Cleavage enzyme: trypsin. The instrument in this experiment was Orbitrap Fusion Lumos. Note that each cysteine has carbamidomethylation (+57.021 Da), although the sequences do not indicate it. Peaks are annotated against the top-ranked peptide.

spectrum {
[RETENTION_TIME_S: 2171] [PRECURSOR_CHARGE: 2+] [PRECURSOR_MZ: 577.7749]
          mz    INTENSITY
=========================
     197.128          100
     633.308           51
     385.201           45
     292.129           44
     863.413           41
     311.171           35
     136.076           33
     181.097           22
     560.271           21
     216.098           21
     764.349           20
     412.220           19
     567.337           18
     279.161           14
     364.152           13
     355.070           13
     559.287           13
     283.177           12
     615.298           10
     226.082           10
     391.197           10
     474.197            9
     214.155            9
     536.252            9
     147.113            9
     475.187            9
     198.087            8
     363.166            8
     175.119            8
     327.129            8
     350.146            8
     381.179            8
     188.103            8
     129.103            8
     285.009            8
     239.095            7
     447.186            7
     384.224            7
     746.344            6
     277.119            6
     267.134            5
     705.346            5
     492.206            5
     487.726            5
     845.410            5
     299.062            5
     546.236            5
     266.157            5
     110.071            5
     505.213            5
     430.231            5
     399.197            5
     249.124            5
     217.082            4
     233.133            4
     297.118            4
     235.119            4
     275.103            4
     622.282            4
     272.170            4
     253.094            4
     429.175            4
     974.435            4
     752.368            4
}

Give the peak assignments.
  110.07 imm H
  129.10 y1-H2O+
  136.08 imm Y
  147.11 y1+
  275.10 b2-NH3+
  292.13 b2+
  350.15 PHD internal
  391.20 b3+
  399.20 y3+
  487.73 y8-NH3++
  505.21 b4-NH3+
  536.25 y4+
  615.30 y5-H2O+
  633.31 y5+
  746.34 y6-H2O+
  764.35 y6+
  845.41 y7-H2O+
  863.41 y7+
  974.44 y8-NH3+

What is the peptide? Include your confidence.
YQVMPHDHK, very high, 99%

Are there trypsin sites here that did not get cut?
Missed cleavages: none.